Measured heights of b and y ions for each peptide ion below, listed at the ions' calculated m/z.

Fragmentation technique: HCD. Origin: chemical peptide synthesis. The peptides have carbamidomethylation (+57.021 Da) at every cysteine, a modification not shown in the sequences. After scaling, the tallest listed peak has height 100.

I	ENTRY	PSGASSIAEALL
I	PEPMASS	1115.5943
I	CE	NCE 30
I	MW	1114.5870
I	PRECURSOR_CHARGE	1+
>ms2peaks
185.09; 10.0% = b2+
242.11; 15.0% = b3+
313.15; 85.0% = b4+
400.18; 71.0% = b5+
487.21; 53.0% = b6+
600.30; 56.0% = b7+
671.34; 52.0% = b8+
800.38; 63.0% = b9+
871.42; 100.0% = b10+
984.50; 31.0% = b11+
//

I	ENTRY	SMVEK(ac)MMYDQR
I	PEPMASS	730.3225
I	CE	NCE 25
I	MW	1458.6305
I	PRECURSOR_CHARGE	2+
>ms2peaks
175.12; 11.0% = y1+
219.08; 52.0% = b2+
303.18; 38.0% = y2+
318.15; 27.0% = b3+
418.20; 32.0% = y3+
447.19; 11.0% = b4+
507.23; 16.0% = y7++
571.75; 15.0% = y8++
581.27; 53.0% = y4+
617.30; 22.0% = b5+
621.29; 52.0% = y9++
686.81; 2.0% = y10++
712.31; 68.0% = y5+
748.34; 22.0% = b6+
843.35; 100.0% = y6+
879.38; 12.0% = b7+
1013.45; 60.0% = y7+
1042.44; 8.0% = b8+
1142.50; 77.0% = y8+
1157.47; 2.0% = b9+
1241.57; 32.0% = y9+
//

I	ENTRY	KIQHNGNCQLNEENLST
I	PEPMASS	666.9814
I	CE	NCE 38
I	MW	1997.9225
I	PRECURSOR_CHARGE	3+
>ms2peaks
120.07; 100.0% = y1+
207.10; 54.2% = y2+
242.19; 12.5% = b2+
396.71; 20.8% = b7++
476.72; 41.7% = b8++
507.30; 16.7% = b4+
540.75; 41.7% = b9++
597.30; 33.3% = b10++
654.32; 33.3% = b11++
718.84; 37.5% = b12++
783.36; 16.7% = b13++
792.41; 16.7% = b7+
952.44; 29.2% = b8+
//

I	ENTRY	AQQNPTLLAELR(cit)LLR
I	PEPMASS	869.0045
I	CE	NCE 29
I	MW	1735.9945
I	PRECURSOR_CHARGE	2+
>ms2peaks
175.12; 10.0% = y1+
200.10; 44.0% = b2+
288.20; 5.0% = y2+
328.16; 25.0% = b3+
401.29; 5.0% = y3+
442.20; 36.0% = b4+
558.37; 10.0% = y4+
648.41; 6.0% = y11++
671.46; 16.0% = y5+
753.39; 6.0% = b7+
769.46; 6.0% = y13++
800.50; 16.0% = y6+
866.47; 4.0% = b8+
871.54; 49.0% = y7+
984.62; 59.0% = y8+
1097.70; 21.0% = y9+
1198.75; 14.0% = y10+
1295.80; 100.0% = y11+
1409.85; 26.0% = y12+
//

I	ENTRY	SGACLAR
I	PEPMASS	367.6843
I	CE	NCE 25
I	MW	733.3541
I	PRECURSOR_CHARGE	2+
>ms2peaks
145.06; 44.0% = b2+
175.12; 14.0% = y1+
216.10; 12.0% = b3+
246.16; 19.0% = y2+
260.14; 19.0% = y4++
295.66; 16.0% = y5++
324.17; 6.0% = y6++
359.24; 45.0% = y3+
376.13; 4.0% = b4+
519.27; 100.0% = y4+
590.31; 52.0% = y5+
647.33; 32.0% = y6+
//